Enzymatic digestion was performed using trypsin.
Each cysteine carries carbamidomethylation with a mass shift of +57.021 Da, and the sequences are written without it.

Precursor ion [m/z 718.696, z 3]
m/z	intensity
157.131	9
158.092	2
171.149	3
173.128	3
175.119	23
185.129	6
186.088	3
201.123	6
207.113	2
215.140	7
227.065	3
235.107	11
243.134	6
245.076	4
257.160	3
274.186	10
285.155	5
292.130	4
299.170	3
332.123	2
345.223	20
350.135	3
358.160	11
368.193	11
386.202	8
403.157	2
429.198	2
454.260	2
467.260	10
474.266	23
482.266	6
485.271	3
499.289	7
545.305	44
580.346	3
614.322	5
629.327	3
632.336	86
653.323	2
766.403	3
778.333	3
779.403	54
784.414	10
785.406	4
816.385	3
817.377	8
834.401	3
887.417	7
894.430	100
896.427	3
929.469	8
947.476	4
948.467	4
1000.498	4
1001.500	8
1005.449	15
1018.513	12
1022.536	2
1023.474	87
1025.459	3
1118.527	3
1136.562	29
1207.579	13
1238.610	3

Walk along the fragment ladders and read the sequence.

With m/z 718.696 and charge 3+, the precursor has a neutral mass of 2153.066 Da.

In the y series, reading runs from the C-terminus and begins at water plus a proton (19.018):
y1 175.119: +156.101 = R
y2 274.186: +99.067 = V
y3 345.223: +71.037 = A
y4 474.266: +129.043 = E
y5 545.305: +71.039 = A
y6 632.336: +87.031 = S
y7 779.403: +147.067 = F
y8 894.430: +115.027 = D
y9 1023.474: +129.044 = E
y10 1136.562: +113.088 = L/I
y11 1207.579: +71.017 = A
What remains between the final y ion and the whole peptide (MH+)? 946.49 = a gap of unknown composition

Reading from the N-terminal end, the b series starts at a proton (1.007):
b2 201.123: +200.116 = a gap, perhaps L/I + S, or T + V
b(n) 499.289: +298.166 = a gap of unknown composition
b(n) 784.414: +285.125 = a gap, perhaps E + R
b(n) 947.476: +163.062 = Y
b(n) 1018.513: +71.037 = A

These singly charged ions give only part of the sequence: {200.116}{298.166}{285.125}YALEDFSAEAVR. Read L as L or I.

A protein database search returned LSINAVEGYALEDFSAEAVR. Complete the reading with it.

LS weighs 200.116, for the gap of 200.116.
INA weighs 298.164, for the gap of 298.166.
VEG weighs 285.132, for the gap of 285.125.
The whole peptide comes to 2153.064 Da, against 2153.066 measured.

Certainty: 99%
Matched peaks: 175.119 (y1), 274.186 (y2), 345.223 (y3), 474.266 (y4), 545.305 (y5), 632.336 (y6), 779.403 (y7), 894.430 (y8), 1023.474 (y9), 1136.562 (y10), 1207.579 (y11), 201.123 (b2), 499.289 (b5), 784.414 (b8), 947.476 (b9), 1018.513 (b10), 158.092 (y1-NH3), 257.160 (y2-NH3), 614.322 (y6-H2O), 1005.449 (y9-H2O), 482.266 (b5-NH3), 580.346 (b6-H2O), 766.403 (b8-H2O), 929.469 (b9-H2O), 1000.498 (b10-H2O), 1001.500 (b10-NH3), 173.128 (a2), 157.131 (internal AL-CO), 185.129 (internal AL), 186.088 (internal NA), 207.113 (internal YA-CO), 215.140 (internal LE-CO), 227.065 (internal ED-H2O), 235.107 (internal YA), 243.134 (internal LE), 245.076 (internal ED), 285.155 (internal NAV), 292.130 (internal GYA), 299.170 (internal INA), 332.123 (internal EGY-H2O), 350.135 (internal EGY), 358.160 (internal LED), 386.202 (internal SINA), 429.198 (internal ALED)